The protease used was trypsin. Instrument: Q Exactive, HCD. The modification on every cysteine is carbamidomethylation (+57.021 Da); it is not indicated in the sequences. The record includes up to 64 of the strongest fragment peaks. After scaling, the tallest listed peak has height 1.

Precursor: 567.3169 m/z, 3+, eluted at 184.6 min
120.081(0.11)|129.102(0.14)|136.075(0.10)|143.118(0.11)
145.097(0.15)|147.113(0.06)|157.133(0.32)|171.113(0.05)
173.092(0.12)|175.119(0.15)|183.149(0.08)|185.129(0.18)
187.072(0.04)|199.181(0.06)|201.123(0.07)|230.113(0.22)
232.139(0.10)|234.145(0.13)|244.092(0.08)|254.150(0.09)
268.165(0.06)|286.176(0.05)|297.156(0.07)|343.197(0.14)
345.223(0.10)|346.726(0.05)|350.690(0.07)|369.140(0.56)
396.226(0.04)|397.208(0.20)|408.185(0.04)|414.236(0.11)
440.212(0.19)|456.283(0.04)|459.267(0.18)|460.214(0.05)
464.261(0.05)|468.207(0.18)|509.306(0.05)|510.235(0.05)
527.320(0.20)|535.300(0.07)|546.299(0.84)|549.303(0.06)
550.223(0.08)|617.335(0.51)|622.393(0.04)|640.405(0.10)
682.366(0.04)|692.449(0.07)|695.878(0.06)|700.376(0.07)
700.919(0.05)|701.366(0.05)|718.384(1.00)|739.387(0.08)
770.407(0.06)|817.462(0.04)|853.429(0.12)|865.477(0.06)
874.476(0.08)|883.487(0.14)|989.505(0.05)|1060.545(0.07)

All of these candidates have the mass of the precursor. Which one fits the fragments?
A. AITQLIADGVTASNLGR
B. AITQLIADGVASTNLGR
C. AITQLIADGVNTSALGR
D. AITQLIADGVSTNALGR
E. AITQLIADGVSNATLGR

It is A, AITQLIADGVTASNLGR.

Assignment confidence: 0.99
Peak assignments:
143.118  internal LG-CO
145.097  internal TA-CO
157.133  a2
171.113  internal LG
173.092  internal TA
175.119  y1
185.129  b2
187.072  internal AD
201.123  internal VT
230.113  internal TQ
232.139  y2
244.092  internal ADG
268.165  b3-H2O
286.176  b3
343.197  internal ITQ
345.223  y3
350.690  y7-H2O^2
396.226  b4-H2O
397.208  b4-NH3
414.236  b4
456.283  internal ITQL
459.267  y4
509.306  b5-H2O
527.320  b5
546.299  y5
617.335  y6
622.393  b6-H2O
640.405  b6
700.376  y7-H2O
701.366  y7-NH3
718.384  y7
817.462  y8
865.477  b9-H2O
874.476  y9
883.487  b9
989.505  y10
1060.545  y11